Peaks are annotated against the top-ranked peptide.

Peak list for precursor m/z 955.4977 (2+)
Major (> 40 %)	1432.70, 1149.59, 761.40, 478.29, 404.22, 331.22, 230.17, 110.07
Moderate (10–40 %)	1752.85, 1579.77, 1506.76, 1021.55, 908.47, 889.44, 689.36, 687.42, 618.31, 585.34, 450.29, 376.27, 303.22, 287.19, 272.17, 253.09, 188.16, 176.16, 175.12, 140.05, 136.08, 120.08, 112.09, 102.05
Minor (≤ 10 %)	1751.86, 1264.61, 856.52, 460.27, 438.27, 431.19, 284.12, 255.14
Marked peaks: 175.12 = y1; 404.22 = y3; 689.36 = y6; 889.44 = y8; 1149.59 = y10; 1264.61 = y11; 1432.70 = y13; 1579.77 = y14; 331.22 = b1; 478.29 = b2; 761.40 = b5; 908.47 = b6; 1021.55 = b7; 1506.76 = b12; 460.27 = b2-18; 303.22 = a1; 450.29 = a2; 284.12 = internal PAD; 431.19 = internal FPAD; 102.05 = E immonium; 112.09 = R-17 immonium; 120.08 = F immonium; 230.17 = intact tag
Leading candidate: (+229.16)-TFPADFIAEGIDQTR - confident
PTMs: a TMT 6/10/11-plex tag on the N-terminus; Elemental formula: C83[13C]4H133N20[15N]O27; Error: +1.3 ppm; Matched intensity: 67%; Backbone bonds with an ion: 9 of 14; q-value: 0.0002; Protein match: Isoleucine--tRNA ligase, cytoplasmic (NEMVEDRAFT_v1g168885, A7SCA3); Protein's organism: Nematostella vectensis; Residues the ladder does not order: P3-A4, A8-E9, G10-D12, Q13-T14

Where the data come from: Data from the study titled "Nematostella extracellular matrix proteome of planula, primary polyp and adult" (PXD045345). The sample was sourced from Nematostella vectensis. Experimental condition: material: decellularized mesoglea (extracellular matrix). The protease here was trypsin. Instrument for these spectra: Q Exactive.